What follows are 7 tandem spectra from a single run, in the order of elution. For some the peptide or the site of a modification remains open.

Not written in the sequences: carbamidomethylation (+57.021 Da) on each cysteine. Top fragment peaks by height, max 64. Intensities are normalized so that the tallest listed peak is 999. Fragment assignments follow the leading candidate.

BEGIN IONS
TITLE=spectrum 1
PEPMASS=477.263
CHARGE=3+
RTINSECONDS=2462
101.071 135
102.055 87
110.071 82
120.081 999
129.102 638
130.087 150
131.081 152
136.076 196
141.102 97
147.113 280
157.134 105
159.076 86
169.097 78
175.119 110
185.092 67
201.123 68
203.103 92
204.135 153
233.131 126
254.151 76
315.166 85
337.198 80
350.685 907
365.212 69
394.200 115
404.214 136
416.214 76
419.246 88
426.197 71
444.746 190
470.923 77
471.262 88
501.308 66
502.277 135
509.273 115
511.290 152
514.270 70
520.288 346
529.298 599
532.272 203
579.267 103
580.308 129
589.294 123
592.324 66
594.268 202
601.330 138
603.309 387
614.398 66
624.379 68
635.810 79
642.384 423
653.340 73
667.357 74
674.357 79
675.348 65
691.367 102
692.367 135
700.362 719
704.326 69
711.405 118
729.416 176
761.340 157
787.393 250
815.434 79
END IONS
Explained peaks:
y1	147.113
y4	532.272
y5	603.309
y6	700.362
y6^2+	350.685
y7	787.393
y7^2+	394.200
b3	315.166
b4	416.214
b5	529.298
b6	642.384
b7	729.416
b7^2+	365.212
y1-H2O	129.102
y1-NH3	130.087
b2-NH3	169.097
b5-H2O	511.290
b7-H2O	711.405
precursor-H2O^3+	470.923
int. SP	185.092
int. LS	201.123
int. PAEQ	426.197
imm Q	101.071
imm E	102.055
precursor-H2O^3+ M+1	471.262
Interpretation: KGETLLSPAEQQK via the M+1 peak (near certain)
Intensity explained: 53% | Cleavages seen: 8 of 12

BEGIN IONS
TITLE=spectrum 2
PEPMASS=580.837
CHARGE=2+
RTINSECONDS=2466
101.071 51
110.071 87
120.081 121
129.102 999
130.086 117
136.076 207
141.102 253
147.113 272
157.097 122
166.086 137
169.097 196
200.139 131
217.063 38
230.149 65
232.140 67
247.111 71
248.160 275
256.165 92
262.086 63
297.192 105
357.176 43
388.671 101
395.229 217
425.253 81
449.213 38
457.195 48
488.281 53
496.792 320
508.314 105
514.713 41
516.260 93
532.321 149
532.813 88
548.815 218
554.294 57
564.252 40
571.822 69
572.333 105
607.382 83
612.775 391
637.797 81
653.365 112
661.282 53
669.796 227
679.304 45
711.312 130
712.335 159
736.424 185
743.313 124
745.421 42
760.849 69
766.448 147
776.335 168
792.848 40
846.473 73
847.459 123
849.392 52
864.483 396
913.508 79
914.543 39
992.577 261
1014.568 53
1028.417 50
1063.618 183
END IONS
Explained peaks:
y1	147.113
y2	248.160
y3	395.229
y4	508.314
y5	607.382
y6	736.424
y7	864.483
y8	992.577
y8^2+	496.792
y9	1063.618
b2	169.097
b3	297.192
b4	425.253
b5	554.294
b6	653.365
b7	766.448
b8	913.508
b9	1014.568
y1-H2O	129.102
y1-NH3	130.086
y2-H2O	230.149
y7-H2O	846.473
y7-NH3	847.459
y8-NH3^2+	488.281
a2	141.102
int. AK	200.139
int. QEV	357.176
imm Q	101.071
imm F	120.081
Interpretation: PAKQEVIFTK (near certain)
Intensity explained: 59% | Cleavages seen: 9 of 9

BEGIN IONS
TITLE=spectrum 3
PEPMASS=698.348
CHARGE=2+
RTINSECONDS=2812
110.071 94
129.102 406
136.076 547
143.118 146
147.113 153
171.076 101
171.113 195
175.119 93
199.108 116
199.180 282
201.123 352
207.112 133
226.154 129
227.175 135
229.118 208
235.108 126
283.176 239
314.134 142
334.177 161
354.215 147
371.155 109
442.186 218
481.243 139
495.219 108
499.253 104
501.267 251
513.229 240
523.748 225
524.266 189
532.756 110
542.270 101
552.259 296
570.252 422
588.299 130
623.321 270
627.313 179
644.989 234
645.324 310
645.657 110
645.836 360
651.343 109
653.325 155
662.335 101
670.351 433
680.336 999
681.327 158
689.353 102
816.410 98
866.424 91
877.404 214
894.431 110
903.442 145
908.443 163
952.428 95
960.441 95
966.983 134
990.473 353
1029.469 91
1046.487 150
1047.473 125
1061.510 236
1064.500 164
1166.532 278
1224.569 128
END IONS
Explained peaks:
y1	147.113
y4	501.267
y5	588.299
y7	816.410
y8	903.442
y9	990.473
y10	1061.510
y11	1224.569
b2	171.113
b3	334.177
y1-H2O	129.102
a2	143.118
int. SPE	314.134
imm Y	136.076
Interpretation: VAYASSDLSPEQK via the M+1 peak (near certain)
Intensity explained: 24% | Cleavages seen: 8 of 12

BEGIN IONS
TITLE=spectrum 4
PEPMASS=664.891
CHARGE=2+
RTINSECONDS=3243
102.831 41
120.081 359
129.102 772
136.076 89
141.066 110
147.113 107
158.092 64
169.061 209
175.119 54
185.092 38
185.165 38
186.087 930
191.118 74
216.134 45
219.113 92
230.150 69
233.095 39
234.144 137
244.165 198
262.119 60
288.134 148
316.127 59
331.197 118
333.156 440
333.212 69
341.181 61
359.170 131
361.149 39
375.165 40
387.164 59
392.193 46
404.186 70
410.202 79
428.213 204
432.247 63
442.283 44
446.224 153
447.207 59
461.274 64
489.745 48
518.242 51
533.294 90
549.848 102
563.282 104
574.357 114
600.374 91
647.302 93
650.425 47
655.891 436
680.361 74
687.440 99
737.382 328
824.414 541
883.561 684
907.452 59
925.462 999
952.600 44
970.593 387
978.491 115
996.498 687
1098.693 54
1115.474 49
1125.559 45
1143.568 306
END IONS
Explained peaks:
y1	147.113
y2	234.144
y3	333.212
y4	461.274
y5	574.357
y6	687.440
y8	883.561
y8^2+	442.283
y9	970.593
y10	1098.693
y10^2+	549.848
y11^2+	600.374
b4	446.224
y1-H2O	129.102
y2-H2O	216.134
b3-H2O	341.181
b4-H2O	428.213
a3	331.197
precursor-H2O^2+	655.891
int. PVILQV	650.425
Interpretation: ETKSPVILQVSK (near certain)
Intensity explained: 34% | Cleavages seen: 10 of 11

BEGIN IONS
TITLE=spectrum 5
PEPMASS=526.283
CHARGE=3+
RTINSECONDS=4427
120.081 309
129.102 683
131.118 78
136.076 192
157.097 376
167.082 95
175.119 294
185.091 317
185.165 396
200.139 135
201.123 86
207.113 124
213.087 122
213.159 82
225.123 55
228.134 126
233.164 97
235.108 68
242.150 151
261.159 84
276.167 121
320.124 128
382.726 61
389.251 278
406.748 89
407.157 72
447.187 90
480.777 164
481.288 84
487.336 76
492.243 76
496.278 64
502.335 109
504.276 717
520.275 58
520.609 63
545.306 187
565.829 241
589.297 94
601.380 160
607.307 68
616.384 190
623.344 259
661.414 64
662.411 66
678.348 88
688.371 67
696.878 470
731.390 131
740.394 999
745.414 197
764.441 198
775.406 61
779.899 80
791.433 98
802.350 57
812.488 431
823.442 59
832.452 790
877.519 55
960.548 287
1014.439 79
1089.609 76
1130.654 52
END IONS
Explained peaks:
y1	175.119
y2	276.167
y3	389.251
y4	502.335
y5	616.384
y6	745.414
y7	832.452
y8	960.548
y8^2+	480.777
y10	1130.654
y10^2+	565.829
y11^2+	623.344
y12^2+	696.878
y13^2+	740.394
b2	185.091
b4	447.187
y12-NH3^2+	688.371
y13-H2O^2+	731.390
b2-H2O	167.082
a2	157.097
precursor-H2O^3+	520.275
precursor-NH3^3+	520.609
int. NI-CO	200.139
int. SF-CO	207.113
int. NI	228.134
int. SF	235.108
int. FDG	320.124
int. SFDG	407.157
imm F	120.081
Interpretation: PSFDGLKSENIITR (near certain)
Intensity explained: 56% | Cleavages seen: 12 of 13

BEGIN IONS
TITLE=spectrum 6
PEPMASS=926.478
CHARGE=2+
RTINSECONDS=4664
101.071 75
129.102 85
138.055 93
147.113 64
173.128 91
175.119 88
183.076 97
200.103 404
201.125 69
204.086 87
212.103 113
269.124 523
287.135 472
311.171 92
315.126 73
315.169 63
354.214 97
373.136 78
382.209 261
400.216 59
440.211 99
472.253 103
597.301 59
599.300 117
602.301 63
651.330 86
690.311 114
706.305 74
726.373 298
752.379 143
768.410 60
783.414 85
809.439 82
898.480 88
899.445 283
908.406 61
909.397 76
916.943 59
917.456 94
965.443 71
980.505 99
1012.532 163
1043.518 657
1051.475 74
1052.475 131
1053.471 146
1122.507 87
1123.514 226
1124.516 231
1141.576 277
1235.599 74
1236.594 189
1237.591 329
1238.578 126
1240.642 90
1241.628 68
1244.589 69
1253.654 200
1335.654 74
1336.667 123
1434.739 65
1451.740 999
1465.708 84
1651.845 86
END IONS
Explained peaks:
y1	147.113
y6	651.330
y7	752.379
y8	899.445
y9	1012.532
y10	1141.576
y11	1240.642
y13	1451.740
y13^2+	726.373
y15	1651.845
b2	200.103
b3	287.135
b4	400.216
y1-H2O	129.102
y12-H2O	1336.667
b2-NH3	183.076
b3-H2O	269.124
b4-H2O	382.209
precursor-NH3^2+	917.456
int. SL-CO	173.128
int. SL	201.125
int. PN	212.103
int. PNV	311.171
int. PNVE	440.211
imm Q	101.071
Interpretation: AQSLPNVEIFTSSQTTK via the M+1 peak (near certain)
Intensity explained: 53% | Cleavages seen: 10 of 16

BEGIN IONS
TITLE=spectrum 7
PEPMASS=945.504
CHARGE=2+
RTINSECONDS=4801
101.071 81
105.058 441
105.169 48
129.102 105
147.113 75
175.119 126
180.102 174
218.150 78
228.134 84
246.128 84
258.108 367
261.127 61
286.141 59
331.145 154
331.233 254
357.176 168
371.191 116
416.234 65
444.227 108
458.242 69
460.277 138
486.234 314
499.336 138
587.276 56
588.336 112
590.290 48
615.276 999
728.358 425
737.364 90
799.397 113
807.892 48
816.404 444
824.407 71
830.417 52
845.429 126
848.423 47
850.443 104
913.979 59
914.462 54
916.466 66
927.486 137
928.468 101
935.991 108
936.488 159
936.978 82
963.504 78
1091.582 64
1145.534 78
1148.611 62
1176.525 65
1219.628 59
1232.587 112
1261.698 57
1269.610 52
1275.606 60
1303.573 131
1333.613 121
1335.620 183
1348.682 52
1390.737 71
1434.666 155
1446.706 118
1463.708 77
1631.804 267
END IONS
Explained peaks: nothing assigned
Interpretation: unassigned

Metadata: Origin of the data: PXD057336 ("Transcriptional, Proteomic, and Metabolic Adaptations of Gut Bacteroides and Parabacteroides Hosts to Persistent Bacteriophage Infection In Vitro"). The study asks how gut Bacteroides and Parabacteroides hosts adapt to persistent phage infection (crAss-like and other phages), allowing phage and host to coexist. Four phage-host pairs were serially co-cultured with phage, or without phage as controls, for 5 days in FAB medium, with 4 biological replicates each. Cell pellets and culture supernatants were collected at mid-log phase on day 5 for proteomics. Proteins were cut into peptides with trypsin. How were the spectra acquired? On Orbitrap Exploris 480, using HCD.